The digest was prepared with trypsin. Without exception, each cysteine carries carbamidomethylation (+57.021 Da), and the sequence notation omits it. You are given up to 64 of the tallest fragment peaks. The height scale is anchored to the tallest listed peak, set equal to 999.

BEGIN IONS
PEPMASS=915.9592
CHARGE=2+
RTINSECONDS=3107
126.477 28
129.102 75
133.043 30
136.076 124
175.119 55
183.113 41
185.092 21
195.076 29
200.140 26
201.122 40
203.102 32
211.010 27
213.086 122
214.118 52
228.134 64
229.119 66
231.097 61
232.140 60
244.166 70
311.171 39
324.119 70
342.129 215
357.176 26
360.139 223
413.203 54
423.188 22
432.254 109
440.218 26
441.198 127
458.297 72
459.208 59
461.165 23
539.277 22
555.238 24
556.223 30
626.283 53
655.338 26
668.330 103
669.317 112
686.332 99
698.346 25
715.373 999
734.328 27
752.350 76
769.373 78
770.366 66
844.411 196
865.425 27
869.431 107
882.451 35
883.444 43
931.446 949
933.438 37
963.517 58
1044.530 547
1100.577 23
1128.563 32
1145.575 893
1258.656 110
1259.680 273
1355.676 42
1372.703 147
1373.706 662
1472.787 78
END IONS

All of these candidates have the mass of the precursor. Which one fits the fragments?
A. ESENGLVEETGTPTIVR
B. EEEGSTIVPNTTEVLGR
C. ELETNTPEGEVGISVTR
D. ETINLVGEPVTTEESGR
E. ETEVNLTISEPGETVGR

E.

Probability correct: 0.99
Peaks accounted for: 175.119: y1; 232.140: y2; 432.254: y4; 715.373: y7; 844.411: y8; 931.446: y9; 1044.530: y10; 1145.575: y11; 1258.656: y12; 1372.703: y13; 231.097: b2; 360.139: b3; 459.208: b4; 686.332: b6; 698.346: y7-NH3; 1355.676: y13-NH3; 213.086: b2-H2O; 342.129: b3-H2O; 441.198: b4-H2O; 555.238: b5-H2O; 556.223: b5-NH3; 668.330: b6-H2O; 769.373: b7-H2O; 882.451: b8-H2O; 883.444: b8-NH3; 203.102: a2; 183.113: internal IS-H2O; 200.140: internal NL-CO; 201.122: internal IS; 214.118: internal VN; 228.134: internal NL; 229.119: internal EV